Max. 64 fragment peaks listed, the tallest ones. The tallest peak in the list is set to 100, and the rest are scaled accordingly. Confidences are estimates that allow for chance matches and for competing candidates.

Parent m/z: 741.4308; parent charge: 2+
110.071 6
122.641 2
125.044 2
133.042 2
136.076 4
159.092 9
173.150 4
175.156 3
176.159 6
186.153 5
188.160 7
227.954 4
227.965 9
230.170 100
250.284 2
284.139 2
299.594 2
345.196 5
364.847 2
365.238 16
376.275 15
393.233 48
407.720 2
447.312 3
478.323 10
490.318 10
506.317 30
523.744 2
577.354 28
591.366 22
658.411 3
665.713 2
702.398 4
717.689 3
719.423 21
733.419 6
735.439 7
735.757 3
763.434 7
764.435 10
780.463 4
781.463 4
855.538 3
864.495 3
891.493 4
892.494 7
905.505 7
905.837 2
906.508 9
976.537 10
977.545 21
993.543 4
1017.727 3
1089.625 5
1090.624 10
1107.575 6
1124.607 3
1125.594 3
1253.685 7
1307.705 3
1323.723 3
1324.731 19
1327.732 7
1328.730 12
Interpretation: [TMT6plex]-YIAWQTNK[TMT6plex] (confident)
Modified residues: a TMT 6/10/11-plex tag on the N-terminus and a TMT 6/10/11-plex tag on K8 | Elemental formula: C64[13C]8H110N14[15N]2O17 | Theoretical neutral mass: 1480.8444 Da | Precursor mass error: +1.8 ppm | Explained intensity: 61% | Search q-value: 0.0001 | Protein match: leucine--tRNA ligase (LeuRS, Q8MRF8) | Neutral mass: 1480.847 Da | Residues the ladder does not order: none
Peak identities:
- imm. Y, 136.076
- imm. W, 159.092
- whole tag, 230.170
- a1, 365.238
- y1, 376.275
- b1, 393.233
- a2, 478.323
- y2, 490.318
- b2, 506.317
- b3, 577.354
- y3, 591.366
- y4-17, 702.398
- y4, 719.423
- a4, 735.439
- b4, 763.434
- b5, 891.493
- y5, 905.505
- y6, 976.537
- y7, 1089.625

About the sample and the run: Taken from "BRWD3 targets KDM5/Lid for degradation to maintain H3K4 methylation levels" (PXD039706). The analysed material came from Drosophila melanogaster. The sample: material: embryos; time: 18-24 h after egg laying; extract: anti-HA immunoprecipitation; mixed conditions: BRWD3-HA IP and Oregon-R control IP, 3 replicates each. Digestion of the proteins employed trypsin. Peptides were fragmented with HCD and the spectra were recorded on Orbitrap Fusion.